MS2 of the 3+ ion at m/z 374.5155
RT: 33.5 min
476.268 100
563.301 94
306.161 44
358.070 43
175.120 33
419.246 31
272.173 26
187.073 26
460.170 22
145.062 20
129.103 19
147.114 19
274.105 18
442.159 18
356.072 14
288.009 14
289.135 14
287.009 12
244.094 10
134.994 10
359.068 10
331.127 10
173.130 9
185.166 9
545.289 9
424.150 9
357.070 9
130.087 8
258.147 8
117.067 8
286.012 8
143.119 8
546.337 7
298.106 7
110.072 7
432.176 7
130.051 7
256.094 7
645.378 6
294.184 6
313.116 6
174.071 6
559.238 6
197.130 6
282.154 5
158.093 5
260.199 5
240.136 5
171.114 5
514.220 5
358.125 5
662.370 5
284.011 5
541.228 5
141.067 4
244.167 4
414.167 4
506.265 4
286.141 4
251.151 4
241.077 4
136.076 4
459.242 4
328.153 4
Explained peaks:
175.120,y1+
306.161,y2+
419.246,y3+
476.268,y4+
563.301,y5+
282.154,y5++
662.370,y6+
145.062,b2+
274.105,b3+
331.127,b4+
460.170,b5+
559.238,b6+
158.093,y1-NH3+
289.135,y2-NH3+
459.242,y4-NH3+
545.289,y5-H2O+
256.094,b3-H2O+
313.116,b4-H2O+
442.159,b5-H2O+
541.228,b6-H2O+
117.067,a2+
432.176,a5+
143.119,int. GL-CO
171.114,int. GL
187.073,int. GE
240.136,int. SGL-H2O
244.094,int. GEG
258.147,int. SGL
286.141,int. GEV
Best candidate: SGEGEVSGLMR
Posterior probability: 99%
Elemental formula: C44H76N14O18S
Calculated mass: 1120.5183 Da
Backbone bonds with an ion: 9 of 10
Protein: Transcription intermediary factor 1-beta (TRIM28, Q13263)
Residues: 473-483
Precursor neutral mass: 1120.525 Da

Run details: The biological source of the sample is Homo sapiens. Enzyme: trypsin. Fragmentation by HCD.